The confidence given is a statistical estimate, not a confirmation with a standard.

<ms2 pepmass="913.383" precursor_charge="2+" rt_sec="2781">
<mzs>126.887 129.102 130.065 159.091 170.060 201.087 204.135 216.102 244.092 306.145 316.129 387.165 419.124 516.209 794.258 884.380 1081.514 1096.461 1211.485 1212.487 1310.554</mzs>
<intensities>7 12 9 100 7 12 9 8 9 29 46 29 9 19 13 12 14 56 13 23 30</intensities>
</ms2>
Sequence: AEWEVDPDYC[Carbamidomethyl]E[Carbamidomethyl]EVK, probability 20%; AEWEVDPDYC[Carbamidomethyl]EE[Carbamidomethyl]VK, probability 20%; something unlisted, probability 60%
Localization is not certain.
Neutral mass: 1824.751 Da
What each peak is (top candidate): immonium W 159.091, y(8) 1096.461, internal EW 316.129, y(10) 1310.554, b(3) 387.165, b(4) 516.209, y(9) 1211.485, y(1)-H2O 129.102, b(2) 201.087, y(6) 884.380

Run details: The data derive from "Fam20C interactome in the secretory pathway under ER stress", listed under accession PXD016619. Source species: Homo sapiens. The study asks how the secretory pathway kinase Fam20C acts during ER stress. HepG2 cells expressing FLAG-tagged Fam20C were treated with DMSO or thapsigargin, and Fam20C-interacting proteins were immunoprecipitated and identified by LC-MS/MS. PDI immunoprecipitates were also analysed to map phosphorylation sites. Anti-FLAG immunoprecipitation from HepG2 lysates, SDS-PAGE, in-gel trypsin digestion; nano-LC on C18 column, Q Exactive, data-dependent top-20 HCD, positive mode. Conditions of this sample: strain: HepG2; material: cells; genotype: FLAG-tagged Fam20C overexpression; extract: anti-FLAG immunoprecipitation, in-gel digest. Proteins were cut into peptides with trypsin. Recorded with HCD fragmentation (instrument: Q Exactive).